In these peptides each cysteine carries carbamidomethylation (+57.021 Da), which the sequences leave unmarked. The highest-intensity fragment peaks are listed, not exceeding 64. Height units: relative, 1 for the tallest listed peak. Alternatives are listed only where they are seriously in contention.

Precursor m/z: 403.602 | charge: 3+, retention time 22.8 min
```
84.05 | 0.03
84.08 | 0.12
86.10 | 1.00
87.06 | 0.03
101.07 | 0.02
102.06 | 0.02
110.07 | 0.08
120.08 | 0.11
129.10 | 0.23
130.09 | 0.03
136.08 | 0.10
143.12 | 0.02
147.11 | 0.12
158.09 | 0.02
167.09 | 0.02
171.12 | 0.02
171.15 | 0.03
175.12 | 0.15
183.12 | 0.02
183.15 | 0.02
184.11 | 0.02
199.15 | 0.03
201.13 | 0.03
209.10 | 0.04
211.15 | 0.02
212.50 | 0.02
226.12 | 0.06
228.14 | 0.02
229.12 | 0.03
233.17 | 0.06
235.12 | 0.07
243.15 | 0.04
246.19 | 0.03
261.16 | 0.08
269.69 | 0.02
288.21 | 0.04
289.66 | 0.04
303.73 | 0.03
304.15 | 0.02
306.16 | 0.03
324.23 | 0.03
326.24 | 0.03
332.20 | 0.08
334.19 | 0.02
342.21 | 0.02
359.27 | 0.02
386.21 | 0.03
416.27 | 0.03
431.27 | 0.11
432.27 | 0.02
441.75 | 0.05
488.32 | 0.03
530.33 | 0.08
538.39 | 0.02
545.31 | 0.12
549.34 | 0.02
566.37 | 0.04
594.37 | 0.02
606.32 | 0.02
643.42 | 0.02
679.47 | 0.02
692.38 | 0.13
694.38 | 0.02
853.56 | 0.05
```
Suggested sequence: INKPLIVVANK
Chance of being right: 99%
Calculated mass: 1207.7652 Da | Bonds covered: 8 of 10 | Source protein: GTP-binding protein 4 (GTPBP4, Q9BZE4) | Position in protein: 280-290 | Protein's organism: Homo sapiens | Measured neutral mass: 1207.784 Da | Cleavage: one end was not made by the enzyme | Stretches of unproven order: I1-N2, P4-L5
Peak labels: imm(K-NH3) (84.08), imm(L/I) (86.10), imm(N) (87.06), y1-H2O (129.10), y1-NH3 (130.09), y1 (147.11), internal-VV-CO (171.15), internal-VV (199.15), b2 (228.14), y2-H2O (243.15), y2 (261.16), y3 (332.20), y4 (431.27), y5 (530.33), b5-NH3 (549.34), b5 (566.37), y6 (643.42), b6 (679.47), y8 (853.56)

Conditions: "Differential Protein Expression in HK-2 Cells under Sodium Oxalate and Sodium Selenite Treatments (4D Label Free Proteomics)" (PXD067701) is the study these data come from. The sample was taken from Homo sapiens. Sample details: strain: HK-2; material: cells; treatment: sodium oxalate. Proteins were digested with trypsin. Instrument = Q Exactive; fragmentation = HCD.